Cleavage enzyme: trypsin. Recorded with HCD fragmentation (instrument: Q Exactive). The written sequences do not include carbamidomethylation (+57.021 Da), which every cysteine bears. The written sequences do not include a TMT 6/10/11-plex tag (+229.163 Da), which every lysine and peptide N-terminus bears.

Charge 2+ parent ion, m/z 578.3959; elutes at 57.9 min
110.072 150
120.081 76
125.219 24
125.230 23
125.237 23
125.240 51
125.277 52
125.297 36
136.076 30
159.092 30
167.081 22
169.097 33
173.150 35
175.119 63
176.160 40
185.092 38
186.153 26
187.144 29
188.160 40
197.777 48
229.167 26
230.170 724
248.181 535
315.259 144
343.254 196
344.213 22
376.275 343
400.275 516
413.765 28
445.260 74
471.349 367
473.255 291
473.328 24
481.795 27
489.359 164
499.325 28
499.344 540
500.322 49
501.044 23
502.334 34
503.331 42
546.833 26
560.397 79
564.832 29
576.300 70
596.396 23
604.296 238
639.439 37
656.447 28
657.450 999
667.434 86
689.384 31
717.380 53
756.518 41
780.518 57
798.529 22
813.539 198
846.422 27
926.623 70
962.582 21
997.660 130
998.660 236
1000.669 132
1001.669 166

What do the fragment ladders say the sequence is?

The neutral mass calculated from the precursor m/z 578.3959 and charge 2+ is 1154.777 Da.

y series from the C-terminal end, starting value H2O + H+ (19.018):
y1 376.275: +357.257 = K(+229.16)
y2 489.359: +113.084 = L/I
y3 560.397: +71.038 = A
y4 657.450: +97.053 = P
y5 756.518: +99.068 = V
y6 813.539: +57.021 = G
From the end of the y ladder to the whole peptide (MH+): 342.25 = L/I with the terminal +229.16

Here is the b series, read from the N-terminus and starting from a proton (1.007):
b1 343.254: +342.247 = L/I with the terminal +229.16
b2 400.275: +57.021 = G
b3 499.344: +99.069 = V
b4 596.396: +97.052 = P
b5 667.434: +71.038 = A
b6 780.518: +113.084 = L/I
The last b ion falls 357.26 short of MH+ minus water, which corresponds to K(+229.16)

Sequence matched: LGVPALK (theoretical mass 1154.779 Da). The mass differences alone cannot distinguish L from I.

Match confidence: 99%
Fragment annotation: 376.28 = y1 +K | 489.36 = y2 +L | 560.40 = y3 +A | 657.45 = y4 +P | 756.52 = y5 +V | 813.54 = y6 +G | 343.25 = b1 +L | 400.28 = b2 +G | 499.34 = b3 +V | 596.40 = b4 +P | 667.43 = b5 +A | 780.52 = b6 +L | 639.44 = y4-H2O | 315.26 = a1 | 471.35 = a3 | 169.10 = internal PA | 230.17 = tag ion